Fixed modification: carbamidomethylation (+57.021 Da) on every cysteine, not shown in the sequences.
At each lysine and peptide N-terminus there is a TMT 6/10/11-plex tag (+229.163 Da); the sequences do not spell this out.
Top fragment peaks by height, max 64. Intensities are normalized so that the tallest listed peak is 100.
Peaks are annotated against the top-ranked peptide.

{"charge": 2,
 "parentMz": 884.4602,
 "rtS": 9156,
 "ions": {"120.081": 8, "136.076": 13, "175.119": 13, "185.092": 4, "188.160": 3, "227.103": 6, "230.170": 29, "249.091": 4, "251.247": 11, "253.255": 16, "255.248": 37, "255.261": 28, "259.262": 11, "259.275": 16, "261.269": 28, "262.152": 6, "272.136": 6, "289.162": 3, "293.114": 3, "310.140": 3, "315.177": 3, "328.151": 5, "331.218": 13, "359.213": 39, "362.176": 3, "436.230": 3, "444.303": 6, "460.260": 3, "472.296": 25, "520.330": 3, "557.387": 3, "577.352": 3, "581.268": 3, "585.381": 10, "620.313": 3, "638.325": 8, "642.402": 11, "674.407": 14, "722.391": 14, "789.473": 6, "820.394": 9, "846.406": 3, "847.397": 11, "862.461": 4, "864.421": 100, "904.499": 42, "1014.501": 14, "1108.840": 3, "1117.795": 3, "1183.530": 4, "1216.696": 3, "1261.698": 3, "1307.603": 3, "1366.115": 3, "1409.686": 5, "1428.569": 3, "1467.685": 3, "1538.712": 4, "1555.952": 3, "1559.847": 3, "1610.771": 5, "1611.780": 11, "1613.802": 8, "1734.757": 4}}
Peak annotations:
imm F 120.081
y1 175.119
internal-PE 227.103
cleaved tag 230.170
y2-NH3 272.136
y2 289.162
internal-PET-H2O 310.140
internal-PET 328.151
a1 331.218
b1 359.213
y3 436.230
a2 444.303
b2 472.296
a3 557.387
b3 585.381
y5-H2O 620.313
y5 638.325
b4 642.402
b5 789.473
y7-H2O 846.406
y7-NH3 847.397
y7 864.421
b6 904.499
y10 1183.530
Suggested sequence: EILGFDPETTFNR (99%)
PTMs: only the fixed ones
Molecular formula: C77[13C]4H123N18[15N]O25
Monoisotopic mass: 1766.9042 Da
Matched intensity: 53%
Backbone bonds with an ion: 10 of 12
Protein match: GDP-fucose protein O-fucosyltransferase 2 (MGAL_10B073902, A0A8B6CG18)
Location: 400-412
Taxon: Mytilus galloprovincialis
Precursor neutral mass: 1766.906 Da

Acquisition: Organism(s): Mytilus galloprovincialis. Experimental condition: material: oocytes; multiplexed conditions: seawater control, DMSO 1.5 M, ethylene glycol 1.5 M, each cryoprotectant with flash freezing or monitored slow freezing; fraction: 4. Protease used: trypsin. The peptides were measured on LTQ Orbitrap Elite.